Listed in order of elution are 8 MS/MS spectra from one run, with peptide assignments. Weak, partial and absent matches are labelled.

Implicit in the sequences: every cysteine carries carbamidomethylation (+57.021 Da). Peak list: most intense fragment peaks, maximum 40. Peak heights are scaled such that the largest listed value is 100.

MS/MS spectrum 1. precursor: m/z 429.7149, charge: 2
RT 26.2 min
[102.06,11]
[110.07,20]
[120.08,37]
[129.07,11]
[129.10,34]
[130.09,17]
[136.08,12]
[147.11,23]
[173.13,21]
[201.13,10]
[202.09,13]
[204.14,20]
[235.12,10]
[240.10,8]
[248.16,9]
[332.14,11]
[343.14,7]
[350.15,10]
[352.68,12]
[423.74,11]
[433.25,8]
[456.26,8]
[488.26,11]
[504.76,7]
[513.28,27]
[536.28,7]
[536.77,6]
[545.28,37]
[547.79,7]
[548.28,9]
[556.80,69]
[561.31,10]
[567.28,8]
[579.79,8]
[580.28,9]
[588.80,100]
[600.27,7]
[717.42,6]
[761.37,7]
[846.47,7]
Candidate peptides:
1. PGHGFSEK, 80%
Matched peaks: y1 (147.11), y5 (567.28), y6++ (352.68), y7 (761.37), y1-NH3 (130.09), immonium H (110.07), immonium F (120.08)

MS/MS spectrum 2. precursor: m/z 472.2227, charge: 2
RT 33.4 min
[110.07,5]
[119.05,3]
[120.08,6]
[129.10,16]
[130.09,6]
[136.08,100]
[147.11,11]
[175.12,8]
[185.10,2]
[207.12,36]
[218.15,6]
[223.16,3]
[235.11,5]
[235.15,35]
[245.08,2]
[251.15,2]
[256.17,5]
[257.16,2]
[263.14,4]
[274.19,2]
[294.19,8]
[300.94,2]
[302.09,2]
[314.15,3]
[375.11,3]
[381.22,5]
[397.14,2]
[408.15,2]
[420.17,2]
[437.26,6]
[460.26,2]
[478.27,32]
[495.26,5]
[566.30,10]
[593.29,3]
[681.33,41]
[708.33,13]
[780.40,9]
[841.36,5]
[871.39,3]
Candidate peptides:
1. AYDDPSFK selected as M+1, 99%
PTMs: none
Chemical formula: C43H59N9O15
Matched peaks: y1 (147.11), y2 (294.19), y3 (381.22), y4 (478.27), y5 (593.29), y6 (708.33), y7 (871.39), b2 (235.11), y1-H2O (129.10), y1-NH3 (130.09), y4-H2O (460.26), a2 (207.12), int. PS (185.10), immonium F (120.08), immonium Y (136.08)

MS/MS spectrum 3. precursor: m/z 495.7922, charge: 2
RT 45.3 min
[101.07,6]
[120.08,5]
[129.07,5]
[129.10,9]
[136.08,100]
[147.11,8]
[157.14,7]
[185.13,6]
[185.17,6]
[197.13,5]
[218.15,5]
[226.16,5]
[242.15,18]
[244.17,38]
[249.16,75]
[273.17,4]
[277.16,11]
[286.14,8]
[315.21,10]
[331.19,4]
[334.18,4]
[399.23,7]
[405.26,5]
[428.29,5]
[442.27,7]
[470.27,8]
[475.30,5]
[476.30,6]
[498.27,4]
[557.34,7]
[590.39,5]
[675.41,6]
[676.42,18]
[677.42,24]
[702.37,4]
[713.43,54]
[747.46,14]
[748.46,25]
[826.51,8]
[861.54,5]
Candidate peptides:
1. YLGVELAPK selected as M+1, 90%
PTMs: none
Chemical formula: C47H76N10O13
Matched peaks: y1 (147.11), y2 (244.17), y3 (315.21), y4 (428.29), y5 (557.34), y7 (713.43), y8 (826.51), b2 (277.16), b3 (334.18), y1-H2O (129.10), y2-H2O (226.16), a2 (249.16), int. LA-CO (157.14), int. LA (185.13), int. GVE (286.14), int. LGVE (399.23), immonium Y (136.08)

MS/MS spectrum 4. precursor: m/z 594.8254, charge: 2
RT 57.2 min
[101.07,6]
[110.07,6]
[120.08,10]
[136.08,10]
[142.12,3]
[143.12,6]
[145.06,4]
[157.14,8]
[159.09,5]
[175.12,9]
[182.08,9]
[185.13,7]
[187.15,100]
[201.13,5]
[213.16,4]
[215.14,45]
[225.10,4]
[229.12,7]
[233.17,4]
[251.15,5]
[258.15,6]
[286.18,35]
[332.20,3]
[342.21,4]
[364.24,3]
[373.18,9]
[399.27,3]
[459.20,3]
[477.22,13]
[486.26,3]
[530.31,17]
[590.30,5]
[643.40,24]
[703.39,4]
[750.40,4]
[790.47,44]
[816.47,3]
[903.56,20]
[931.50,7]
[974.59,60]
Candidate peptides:
1. SGLDLLIHSAY, 99%
PTMs: none
Chemical formula: C54H85N13O17
Protein's organism: Brochothrix thermosphacta
Specificity: one end was not made by the enzyme
Matched peaks: y1 (182.08), y4 (477.22), y5 (590.30), y6 (703.39), y7 (816.47), y8 (931.50), b2 (145.06), b3 (258.15), b4 (373.18), b5 (486.26), y4-H2O (459.20), immonium H (110.07), immonium Y (136.08)

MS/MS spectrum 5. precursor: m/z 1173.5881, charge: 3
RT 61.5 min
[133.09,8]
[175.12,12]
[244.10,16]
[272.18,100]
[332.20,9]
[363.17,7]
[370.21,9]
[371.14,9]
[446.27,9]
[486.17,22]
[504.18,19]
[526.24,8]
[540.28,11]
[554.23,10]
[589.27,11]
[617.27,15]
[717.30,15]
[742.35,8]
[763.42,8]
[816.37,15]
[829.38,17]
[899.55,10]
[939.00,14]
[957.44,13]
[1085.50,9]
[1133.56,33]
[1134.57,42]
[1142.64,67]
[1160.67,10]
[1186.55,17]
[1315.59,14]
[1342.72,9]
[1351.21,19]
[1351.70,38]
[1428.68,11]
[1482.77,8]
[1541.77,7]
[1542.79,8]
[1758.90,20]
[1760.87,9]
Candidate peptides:
1. AGDFYYVPSGTVHAIGAGIVILETQQSSDTTYR selected as M+2, 90%
PTMs: none
Chemical formula: C157H238N40O52
Protein's organism: Brochothrix thermosphacta
Matched peaks: y1 (175.12), y4 (540.28), y6 (742.35), y7 (829.38), y8 (957.44), y9 (1085.50), y10 (1186.55), y11 (1315.59), y12 (1428.68), y13 (1541.77), y26++ (1351.21), b3 (244.10), b5 (554.23), b6 (717.30), b7 (816.37), a5 (526.24), precursor++ (1758.90), y26++ 13C (1351.70)

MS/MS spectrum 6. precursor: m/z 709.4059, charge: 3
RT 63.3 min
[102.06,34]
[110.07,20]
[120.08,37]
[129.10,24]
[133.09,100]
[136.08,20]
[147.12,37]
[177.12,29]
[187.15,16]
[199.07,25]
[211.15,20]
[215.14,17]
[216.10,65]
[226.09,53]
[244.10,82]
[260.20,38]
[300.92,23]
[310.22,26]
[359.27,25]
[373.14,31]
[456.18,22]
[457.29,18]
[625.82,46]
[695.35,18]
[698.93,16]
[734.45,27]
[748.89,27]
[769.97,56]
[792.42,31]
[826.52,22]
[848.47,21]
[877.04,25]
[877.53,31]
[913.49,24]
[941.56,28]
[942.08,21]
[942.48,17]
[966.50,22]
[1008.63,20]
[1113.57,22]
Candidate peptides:
1. NEETIAALFQHSAQLIVIK selected as M+1, 99%
PTMs: none
Chemical formula: C96H157N25O29
Protein's organism: Brochothrix thermosphacta
Matched peaks: y1 (147.12), y2 (260.20), y3 (359.27), y9 (1008.63), y12++ (698.93), y13++ (734.45), y14++ (769.97), y15++ (826.52), y16++ (877.04), y17++ (941.56), b2 (244.10), b3 (373.14), y1-H2O (129.10), b2-H2O (226.09), b4-H2O (456.18), a2 (216.10), int. TI-CO (187.15), int. TI (215.14), immonium E (102.06), immonium H (110.07), immonium F (120.08), y16++ 13C (877.53)

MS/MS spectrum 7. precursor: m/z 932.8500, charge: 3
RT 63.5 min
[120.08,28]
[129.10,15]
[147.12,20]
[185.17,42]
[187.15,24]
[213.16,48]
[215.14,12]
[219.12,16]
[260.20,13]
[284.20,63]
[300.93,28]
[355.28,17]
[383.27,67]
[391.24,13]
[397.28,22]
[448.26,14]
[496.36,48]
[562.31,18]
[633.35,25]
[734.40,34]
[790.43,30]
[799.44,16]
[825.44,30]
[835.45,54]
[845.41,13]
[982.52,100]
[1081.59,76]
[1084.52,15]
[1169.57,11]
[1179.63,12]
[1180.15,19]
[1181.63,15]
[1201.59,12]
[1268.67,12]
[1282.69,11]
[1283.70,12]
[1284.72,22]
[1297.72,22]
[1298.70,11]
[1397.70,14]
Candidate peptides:
1. VIAVLPVKEFDESTSVVFTTANGMIK selected as M+1, 99%
PTMs: none
Chemical formula: C127H207N29O39S
Protein's organism: Brochothrix thermosphacta
Matched peaks: y1 (147.12), y2 (260.20), y3 (391.24), y4 (448.26), y5 (562.31), y6 (633.35), y7 (734.40), y8 (835.45), y9 (982.52), y10 (1081.59), b2 (213.16), b3 (284.20), b4 (383.27), b5 (496.36), b24++ (1268.67), y1-H2O (129.10), b15-H2O++ (799.44), a2 (185.17), a4 (355.28), int. IAVL (397.28), immonium F (120.08)

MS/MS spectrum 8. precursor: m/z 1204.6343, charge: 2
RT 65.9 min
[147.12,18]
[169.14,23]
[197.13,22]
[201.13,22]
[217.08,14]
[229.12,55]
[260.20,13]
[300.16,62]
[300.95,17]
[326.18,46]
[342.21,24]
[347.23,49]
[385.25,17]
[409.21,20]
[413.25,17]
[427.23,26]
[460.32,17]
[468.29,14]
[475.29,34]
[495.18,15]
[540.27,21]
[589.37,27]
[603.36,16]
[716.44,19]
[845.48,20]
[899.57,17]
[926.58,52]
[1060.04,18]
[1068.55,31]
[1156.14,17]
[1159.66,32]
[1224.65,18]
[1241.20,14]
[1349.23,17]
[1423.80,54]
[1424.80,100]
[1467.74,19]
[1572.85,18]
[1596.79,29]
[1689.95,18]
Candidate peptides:
1. TGIPVETIENETEEYIEISIK selected as M+1, 99%
PTMs: none
Chemical formula: C106H171N23O40
Protein's organism: Brochothrix thermosphacta
Matched peaks: y1 (147.12), y2 (260.20), y3 (347.23), y4 (460.32), y5 (589.37), y10 (1224.65), y12 (1467.74), y13 (1596.79), y18++ (1068.55), b5 (468.29), y18-NH3++ (1060.04), int. PVE (326.18)

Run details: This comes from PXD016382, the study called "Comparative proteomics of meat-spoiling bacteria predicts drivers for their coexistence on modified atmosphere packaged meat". Digest: trypsin. Fragmentation was carried out by HCD, with Q Exactive HF-X as the instrument.